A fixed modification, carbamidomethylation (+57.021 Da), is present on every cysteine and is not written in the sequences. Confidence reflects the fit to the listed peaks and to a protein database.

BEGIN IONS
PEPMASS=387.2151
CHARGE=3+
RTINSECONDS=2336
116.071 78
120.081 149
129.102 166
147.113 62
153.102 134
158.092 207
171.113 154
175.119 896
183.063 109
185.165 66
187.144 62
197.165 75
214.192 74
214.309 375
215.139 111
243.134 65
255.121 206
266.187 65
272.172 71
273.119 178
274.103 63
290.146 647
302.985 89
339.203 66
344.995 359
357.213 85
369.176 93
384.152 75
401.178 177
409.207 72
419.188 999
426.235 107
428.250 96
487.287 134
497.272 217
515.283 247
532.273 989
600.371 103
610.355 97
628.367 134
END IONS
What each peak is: y1 = 175.119 | y2 = 290.146 | y3 = 419.188 | y4 = 532.273 | b3 = 357.213 | b4 = 428.250 | b5 = 515.283 | b6 = 628.367 | y1-NH3 = 158.092 | y2-NH3 = 273.119 | y3-H2O = 401.178 | b3-H2O = 339.203 | b5-H2O = 497.272 | b6-H2O = 610.355 | a2 = 214.192 | a5 = 487.287 | a6 = 600.371 | LE-CO internal = 215.139 | LE internal = 243.134 | DAS internal = 274.103
Interpretation: KLDASILEDR
Estimated confidence: 99%
Mods: none
Molecular formula: C49H86N14O18
Theoretical neutral mass: 1158.6245 Da
Matched intensity: 69%
Bond coverage: 7 of 9
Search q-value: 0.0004
Organism: Homo sapiens
Neutral mass: 1158.623 Da
Residues whose order the peaks leave open: K1-D3

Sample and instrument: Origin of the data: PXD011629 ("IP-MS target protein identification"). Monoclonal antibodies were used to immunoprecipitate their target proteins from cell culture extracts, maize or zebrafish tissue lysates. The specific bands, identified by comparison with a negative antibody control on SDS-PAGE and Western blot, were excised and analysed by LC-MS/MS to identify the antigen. The sample: material: SDS-PAGE gel band of immunoprecipitate; treatment: immunoprecipitation with monoclonal antibody; extract: antibody pull-down, in-gel digest. Proteolysis: trypsin. The peptide ions were fragmented by HCD.